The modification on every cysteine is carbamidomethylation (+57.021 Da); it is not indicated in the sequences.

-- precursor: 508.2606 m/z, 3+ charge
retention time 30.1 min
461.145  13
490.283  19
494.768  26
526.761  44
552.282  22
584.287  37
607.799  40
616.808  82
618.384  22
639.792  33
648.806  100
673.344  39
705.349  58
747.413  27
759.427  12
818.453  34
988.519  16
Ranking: {"LLEDSM[Oxidation]AEKMLAR": 0.99}
Chemical formula: C63H111N17O22S2 | Calculated monoisotopic mass: 1521.7531 Da | Mass error: +4.5 ppm | Bond coverage: 8 of 12 | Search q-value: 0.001
Ion assignments:
461.145  13 (unassigned)
490.283  19 (y4)
494.768  26 (y9-CH4SO^2+)
526.761  44 (y9^2+)
552.282  22 (y10-CH4SO^2+)
584.287  37 (y10^2+)
607.799  40 (unassigned)
616.808  82 (y11-CH4SO^2+)
618.384  22 (y5)
639.792  33 (y11-H2O^2+)
648.806  100 (y11^2+)
673.344  39 (y12-CH4SO^2+)
705.349  58 (y12^2+)
747.413  27 (y6)
759.427  12 (unassigned)
818.453  34 (y7)
988.519  16 (unassigned)

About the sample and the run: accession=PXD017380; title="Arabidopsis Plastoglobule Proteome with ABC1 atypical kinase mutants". The specimen is from Arabidopsis thaliana. The sample: strain: Col-0; time: 2.5 weeks growth; medium: soil, 16 hour photoperiod. Proteins were cut into peptides with trypsin. Measured on Q Exactive.